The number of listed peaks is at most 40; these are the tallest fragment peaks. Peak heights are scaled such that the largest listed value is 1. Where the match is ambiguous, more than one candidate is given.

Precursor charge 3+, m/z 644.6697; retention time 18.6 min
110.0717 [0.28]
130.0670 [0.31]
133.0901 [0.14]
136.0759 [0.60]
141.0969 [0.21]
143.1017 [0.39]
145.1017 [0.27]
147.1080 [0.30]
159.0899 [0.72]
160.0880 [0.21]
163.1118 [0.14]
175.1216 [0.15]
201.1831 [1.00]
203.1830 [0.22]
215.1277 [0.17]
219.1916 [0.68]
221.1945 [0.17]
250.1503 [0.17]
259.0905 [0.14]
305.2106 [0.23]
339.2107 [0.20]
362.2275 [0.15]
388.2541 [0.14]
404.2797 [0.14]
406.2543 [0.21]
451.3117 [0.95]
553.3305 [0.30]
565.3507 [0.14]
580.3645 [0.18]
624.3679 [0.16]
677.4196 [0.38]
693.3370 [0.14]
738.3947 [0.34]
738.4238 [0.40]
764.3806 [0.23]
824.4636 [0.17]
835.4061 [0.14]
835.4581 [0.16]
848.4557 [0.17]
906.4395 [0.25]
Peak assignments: 451.31 [y1] | 580.36 [y2] | 677.42 [y3] | 339.21 [y3++] | 406.25 [b1] | 553.33 [b2] | 624.37 [b3] | 738.39 [b4] | 159.09 [immonium W] | 305.21 [tag ion]
First choice: (+304.21)-TFANWEDSPEK(+304.21), very high
Molecular formula: C73[13C]14H130N20[15N]2O27
Mass error: -0.7 ppm
Matched intensity: 32%
Backbone bonds with an ion: 7 of 10
Precursor neutral mass: 1930.987 Da

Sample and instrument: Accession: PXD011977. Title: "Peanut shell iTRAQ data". This sample is of Arachis hypogaea origin. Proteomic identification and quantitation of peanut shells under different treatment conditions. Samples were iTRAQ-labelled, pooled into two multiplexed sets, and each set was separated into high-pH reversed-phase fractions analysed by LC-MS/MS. Conditions of this sample: run type: fraction series; material: shell; extract: high-pH reversed-phase peptide fraction; itraq channels: mixed treatment conditions. Peptides were produced with trypsin as the protease. The instrument in this experiment was TripleTOF 5600.